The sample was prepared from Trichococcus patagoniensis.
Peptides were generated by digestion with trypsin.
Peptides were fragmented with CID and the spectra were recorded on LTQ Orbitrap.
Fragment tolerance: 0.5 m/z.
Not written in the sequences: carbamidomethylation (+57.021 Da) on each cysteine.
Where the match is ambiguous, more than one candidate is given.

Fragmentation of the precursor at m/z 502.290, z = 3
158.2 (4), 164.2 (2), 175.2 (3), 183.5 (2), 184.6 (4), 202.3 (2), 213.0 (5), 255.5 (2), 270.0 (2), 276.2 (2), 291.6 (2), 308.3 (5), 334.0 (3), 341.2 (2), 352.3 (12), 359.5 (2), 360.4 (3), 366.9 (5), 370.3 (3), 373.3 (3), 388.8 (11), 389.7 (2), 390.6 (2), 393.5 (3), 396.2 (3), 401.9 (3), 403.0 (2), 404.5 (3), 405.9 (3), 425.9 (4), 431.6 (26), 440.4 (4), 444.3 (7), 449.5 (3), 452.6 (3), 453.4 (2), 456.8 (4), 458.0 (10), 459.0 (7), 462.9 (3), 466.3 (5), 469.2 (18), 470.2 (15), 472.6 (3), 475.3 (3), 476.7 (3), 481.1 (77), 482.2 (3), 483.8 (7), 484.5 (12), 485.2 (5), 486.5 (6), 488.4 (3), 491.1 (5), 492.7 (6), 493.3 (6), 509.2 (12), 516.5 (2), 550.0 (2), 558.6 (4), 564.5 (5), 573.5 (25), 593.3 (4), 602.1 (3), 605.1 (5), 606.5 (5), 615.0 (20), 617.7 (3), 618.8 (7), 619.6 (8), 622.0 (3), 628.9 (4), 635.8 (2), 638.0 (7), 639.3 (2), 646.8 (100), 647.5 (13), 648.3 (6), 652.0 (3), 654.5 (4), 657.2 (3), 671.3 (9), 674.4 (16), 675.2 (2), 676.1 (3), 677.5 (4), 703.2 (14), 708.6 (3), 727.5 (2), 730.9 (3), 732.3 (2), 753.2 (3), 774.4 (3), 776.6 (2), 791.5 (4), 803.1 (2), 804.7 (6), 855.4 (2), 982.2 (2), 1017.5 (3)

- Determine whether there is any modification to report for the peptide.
  Yes. Modification list: oxidation on M3.

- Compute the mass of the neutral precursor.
  The calculation (m/z − 1.00728) × 3 returns 1503.848 Da.

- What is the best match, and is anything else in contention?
  1) VIM(+15.99)KTNKGDITIR (99%)

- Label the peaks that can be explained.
  646.8 y11++ | 431.6 y11+++ | 573.5 y10++ | 469.2 y12+++ | 674.4 y6 | 703.2 b6 or y12++ | 509.2 y9++ | 352.3 b6++ | 388.8 y3 | 213.0 b2 | 1017.5 y9 | 389.7 y3 isotope | 675.2 y6 isotope

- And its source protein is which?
  Peptidyl-prolyl cis-trans isomerase (C8U37_112116, A0A2T5IJ42), residues 16 to 28.

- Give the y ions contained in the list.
  y3, y6, y9, y10, y11 and y12.

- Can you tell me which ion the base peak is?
  The ion y11++ accounts for m/z 646.8: the last 11 residues (MKTNKGDITIR), charge 2+.